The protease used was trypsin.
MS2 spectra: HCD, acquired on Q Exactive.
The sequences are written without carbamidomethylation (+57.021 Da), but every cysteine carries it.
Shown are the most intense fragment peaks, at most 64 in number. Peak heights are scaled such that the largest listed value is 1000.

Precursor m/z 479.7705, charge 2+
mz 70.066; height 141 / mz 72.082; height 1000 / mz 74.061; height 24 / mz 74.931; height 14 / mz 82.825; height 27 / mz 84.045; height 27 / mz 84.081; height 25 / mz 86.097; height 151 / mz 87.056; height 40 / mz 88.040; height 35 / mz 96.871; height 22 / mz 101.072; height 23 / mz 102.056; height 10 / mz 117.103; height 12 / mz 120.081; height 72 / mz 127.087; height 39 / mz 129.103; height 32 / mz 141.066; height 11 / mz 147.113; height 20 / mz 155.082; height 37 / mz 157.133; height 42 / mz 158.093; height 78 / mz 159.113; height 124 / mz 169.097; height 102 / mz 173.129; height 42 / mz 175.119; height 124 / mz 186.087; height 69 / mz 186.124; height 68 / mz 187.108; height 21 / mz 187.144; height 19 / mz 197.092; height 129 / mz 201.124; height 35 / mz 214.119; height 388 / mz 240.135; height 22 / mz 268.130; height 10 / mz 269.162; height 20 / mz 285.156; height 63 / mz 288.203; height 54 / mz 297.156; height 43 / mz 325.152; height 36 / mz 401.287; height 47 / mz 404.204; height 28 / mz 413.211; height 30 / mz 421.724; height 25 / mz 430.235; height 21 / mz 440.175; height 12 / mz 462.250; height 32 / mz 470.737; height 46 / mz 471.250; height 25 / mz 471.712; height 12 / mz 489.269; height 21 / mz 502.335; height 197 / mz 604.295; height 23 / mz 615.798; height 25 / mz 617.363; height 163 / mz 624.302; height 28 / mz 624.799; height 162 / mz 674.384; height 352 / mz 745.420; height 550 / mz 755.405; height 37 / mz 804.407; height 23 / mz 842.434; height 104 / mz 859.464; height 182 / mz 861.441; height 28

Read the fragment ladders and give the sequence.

Precursor m/z = 479.7705, charge = 2+, neutral mass = 957.526 Da.

y ions: C-terminus first, starting mass water plus a proton (19.018):
y1 175.119: +156.101 = R
y2 288.203: +113.084 = L/I
y3 401.287: +113.084 = L/I
y4 502.335: +101.048 = T
y5 617.363: +115.028 = D
y6 674.384: +57.021 = G
y7 745.420: +71.036 = A
y8 859.464: +114.044 = N
From: last y ion; to: whole peptide (MH+); difference: 99.07 = V

The b-ion series, read from the N-terminus, with a start of 1.007 (one proton):
b2 214.119: +213.112 = a gap consistent with G + R, or N + V
b3 285.156: +71.037 = A

Spectrum assigned to VNAGDTLLR (calc. 957.524 Da). The steps do not tell L from I, so the letters chosen there are not shown by the ladders.

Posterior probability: 0.99
Peak identities: 72.082 is Imm-V, 745.420 is y_7, 214.119 is b_2, 674.384 is y_6, 502.335 is y_4, 859.464 is y_8, 617.363 is y_5, 86.097 is Imm-L/I, 197.092 is b_2-NH3, 175.119 is y_1, 842.434 is y_8-NH3, 158.093 is y_1-NH3, 186.087 is int. NA, 186.124 is a_2, 285.156 is b_3, 288.203 is y_2, 401.287 is y_3, 87.056 is Imm-N, 325.152 is b_4-NH3, 88.040 is Imm-D, 421.724 is y_8-NH3++, 74.061 is Imm-T, 430.235 is y_8++, 440.175 is b_5-NH3, 268.130 is b_3-NH3